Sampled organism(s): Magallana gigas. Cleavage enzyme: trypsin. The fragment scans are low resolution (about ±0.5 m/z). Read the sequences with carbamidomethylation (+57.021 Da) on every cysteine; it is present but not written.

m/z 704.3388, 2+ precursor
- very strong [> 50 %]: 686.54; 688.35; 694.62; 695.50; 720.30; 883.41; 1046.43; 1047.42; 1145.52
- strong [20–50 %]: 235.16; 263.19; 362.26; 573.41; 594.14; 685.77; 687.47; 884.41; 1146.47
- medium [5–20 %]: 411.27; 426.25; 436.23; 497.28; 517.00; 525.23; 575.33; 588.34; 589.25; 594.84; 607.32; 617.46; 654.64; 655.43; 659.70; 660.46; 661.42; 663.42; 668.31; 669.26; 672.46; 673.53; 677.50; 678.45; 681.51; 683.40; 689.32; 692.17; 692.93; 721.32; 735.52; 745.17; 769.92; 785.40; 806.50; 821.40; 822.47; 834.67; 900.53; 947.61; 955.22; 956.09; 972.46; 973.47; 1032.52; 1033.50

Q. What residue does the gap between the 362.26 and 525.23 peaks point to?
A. The distance between the peaks is 162.97, which fits the residue mass of tyrosine (Y), 163.06.

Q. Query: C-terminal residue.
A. Lysine, i.e. K.

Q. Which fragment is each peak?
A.
235.16,a2
263.19,b2
362.26,b3
436.23,y4
497.28,a4
525.23,b4
573.41,y10^2+
663.42,y6
688.35,b5
689.32,b5 iso1
720.30,y7
721.32,y7 iso1
883.41,y8
884.41,y8 iso1
972.46,b8
1046.43,y9
1047.42,y9 iso1
1145.52,y10
1146.47,y10 iso1

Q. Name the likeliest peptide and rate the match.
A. VYVYYGNIDSSK, probability 90%

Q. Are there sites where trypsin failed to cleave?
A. None.